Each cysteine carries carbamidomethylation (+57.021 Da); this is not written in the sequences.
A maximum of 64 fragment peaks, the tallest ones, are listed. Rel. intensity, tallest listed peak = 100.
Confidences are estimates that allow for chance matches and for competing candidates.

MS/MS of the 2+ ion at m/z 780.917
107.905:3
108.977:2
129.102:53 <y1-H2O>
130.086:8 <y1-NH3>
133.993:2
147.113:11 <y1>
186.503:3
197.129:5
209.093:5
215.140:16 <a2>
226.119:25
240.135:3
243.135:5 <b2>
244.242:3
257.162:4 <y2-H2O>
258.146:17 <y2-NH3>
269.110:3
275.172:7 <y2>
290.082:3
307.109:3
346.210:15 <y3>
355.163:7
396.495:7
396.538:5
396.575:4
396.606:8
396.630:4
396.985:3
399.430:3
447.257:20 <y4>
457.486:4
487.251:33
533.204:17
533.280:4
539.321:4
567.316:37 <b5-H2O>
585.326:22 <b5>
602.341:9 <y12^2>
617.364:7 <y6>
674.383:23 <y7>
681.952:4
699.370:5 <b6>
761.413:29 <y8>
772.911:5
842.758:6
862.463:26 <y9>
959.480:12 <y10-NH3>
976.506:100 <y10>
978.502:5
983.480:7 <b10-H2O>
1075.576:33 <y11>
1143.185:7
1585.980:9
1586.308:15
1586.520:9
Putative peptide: ELDKVNTSGGLTAQK, probability 99%
Modified residues: none
Monoisotopic mass: 1559.8155 Da
Matched intensity: 68%
Bonds covered: 12 of 14
From protein: Lipoprotein (TPHV1_20011, A0A0B7GS89)
Residues: 318-332
Precursor neutral mass: 1559.819 Da
Order not fixed by the main ion series: E1-L2, G10-L11

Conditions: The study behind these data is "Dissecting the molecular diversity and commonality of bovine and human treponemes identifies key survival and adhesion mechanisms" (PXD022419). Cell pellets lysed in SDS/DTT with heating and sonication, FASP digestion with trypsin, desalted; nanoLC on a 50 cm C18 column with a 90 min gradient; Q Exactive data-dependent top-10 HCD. Sample conditions: organism: Treponema phagedenis; material: cell pellet. Digested with trypsin. MS/MS acquired on Q Exactive.